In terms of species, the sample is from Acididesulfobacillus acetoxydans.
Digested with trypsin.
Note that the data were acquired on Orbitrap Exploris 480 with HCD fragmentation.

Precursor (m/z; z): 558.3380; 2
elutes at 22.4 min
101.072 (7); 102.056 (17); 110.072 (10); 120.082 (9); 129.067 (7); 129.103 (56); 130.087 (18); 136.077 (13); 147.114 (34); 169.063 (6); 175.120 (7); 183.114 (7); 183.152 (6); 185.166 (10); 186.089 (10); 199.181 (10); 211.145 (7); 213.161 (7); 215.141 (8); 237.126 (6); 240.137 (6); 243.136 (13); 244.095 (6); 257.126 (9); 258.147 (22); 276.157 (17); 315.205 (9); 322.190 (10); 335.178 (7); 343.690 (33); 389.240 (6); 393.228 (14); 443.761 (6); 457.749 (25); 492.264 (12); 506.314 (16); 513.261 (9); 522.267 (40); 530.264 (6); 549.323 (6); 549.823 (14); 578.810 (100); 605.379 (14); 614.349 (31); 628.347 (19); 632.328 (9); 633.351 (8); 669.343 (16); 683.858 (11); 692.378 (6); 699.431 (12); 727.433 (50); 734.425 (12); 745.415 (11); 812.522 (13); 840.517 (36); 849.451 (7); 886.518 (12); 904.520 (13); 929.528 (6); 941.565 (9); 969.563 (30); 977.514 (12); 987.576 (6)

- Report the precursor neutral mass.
  The neutral mass is 1114.661 Da, from (m/z − 1.00728) × 2.

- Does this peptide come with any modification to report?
  No, nothing to report.

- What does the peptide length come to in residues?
  9 residues long.

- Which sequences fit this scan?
    RVLMNLLEK [secure, 99%]

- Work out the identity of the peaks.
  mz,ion
147.114,y1
276.157,y2
389.240,y3
614.349,b5
727.433,b6
840.517,b7
969.563,b8
129.103,y1-H2O
130.087,y1-NH3
258.147,y2-H2O
812.522,a7
941.565,a8
549.823,prec-NH3^2
102.056,imm(E)
Likely also present: AIHALVEDQVLEVEPGRNSR (4+, m/z 558.80): y1 175.120, b3 322.190, b4 393.228, b5 506.314, b6 605.379, b7 734.425, b8 849.451, b9 977.514